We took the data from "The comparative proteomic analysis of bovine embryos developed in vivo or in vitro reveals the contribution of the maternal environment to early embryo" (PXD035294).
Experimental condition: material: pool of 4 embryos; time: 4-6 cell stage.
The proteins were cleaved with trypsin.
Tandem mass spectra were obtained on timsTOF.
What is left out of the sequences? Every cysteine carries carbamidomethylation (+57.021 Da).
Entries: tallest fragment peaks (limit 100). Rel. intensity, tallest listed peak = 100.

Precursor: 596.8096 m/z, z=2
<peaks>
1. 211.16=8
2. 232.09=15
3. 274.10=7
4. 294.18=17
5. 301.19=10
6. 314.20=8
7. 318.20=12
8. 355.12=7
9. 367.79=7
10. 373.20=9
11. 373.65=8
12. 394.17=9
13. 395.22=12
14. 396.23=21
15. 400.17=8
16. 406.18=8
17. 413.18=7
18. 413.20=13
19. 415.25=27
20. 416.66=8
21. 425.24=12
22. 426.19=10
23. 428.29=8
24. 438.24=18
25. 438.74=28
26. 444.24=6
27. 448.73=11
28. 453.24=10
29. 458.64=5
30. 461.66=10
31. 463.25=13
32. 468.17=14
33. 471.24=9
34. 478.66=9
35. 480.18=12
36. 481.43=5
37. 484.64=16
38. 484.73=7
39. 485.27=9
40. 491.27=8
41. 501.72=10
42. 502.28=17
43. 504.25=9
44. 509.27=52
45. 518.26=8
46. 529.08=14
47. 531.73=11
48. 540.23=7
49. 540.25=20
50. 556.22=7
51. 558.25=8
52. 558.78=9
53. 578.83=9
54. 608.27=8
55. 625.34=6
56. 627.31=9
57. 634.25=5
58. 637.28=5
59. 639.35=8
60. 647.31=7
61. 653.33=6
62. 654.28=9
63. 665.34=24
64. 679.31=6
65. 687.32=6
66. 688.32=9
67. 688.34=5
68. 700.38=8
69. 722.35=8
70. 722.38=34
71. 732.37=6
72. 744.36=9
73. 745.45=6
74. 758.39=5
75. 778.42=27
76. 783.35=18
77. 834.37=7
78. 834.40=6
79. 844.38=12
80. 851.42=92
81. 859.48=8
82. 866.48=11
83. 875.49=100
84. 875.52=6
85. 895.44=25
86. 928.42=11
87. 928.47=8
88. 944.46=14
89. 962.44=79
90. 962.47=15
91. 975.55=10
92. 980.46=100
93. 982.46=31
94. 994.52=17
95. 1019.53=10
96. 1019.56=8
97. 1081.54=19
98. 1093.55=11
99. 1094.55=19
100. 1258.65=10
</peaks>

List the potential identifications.
VLEENVNTFK
Probability: 99%
Next best: none

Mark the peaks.
294.18 is y2 | 314.20 is a3 | 395.22 is y3 | 453.24 is b4-H2O | 471.24 is b4 | 491.27 is y4-H2O | 509.27 is y4 | 722.38 is y6 | 834.40 is y7-NH3 | 851.42 is y7 | 962.44 is y8-H2O | 980.46 is y8 | 1093.55 is y9

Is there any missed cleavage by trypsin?
No.

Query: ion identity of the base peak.
m/z 980.46 is assigned as y8, that is, the last 8 residues (EENVNTFK), charge 1+.

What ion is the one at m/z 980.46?
m/z 980.46 is due to y8, that is, the last 8 residues (EENVNTFK), charge 1+.

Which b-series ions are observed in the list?
b4.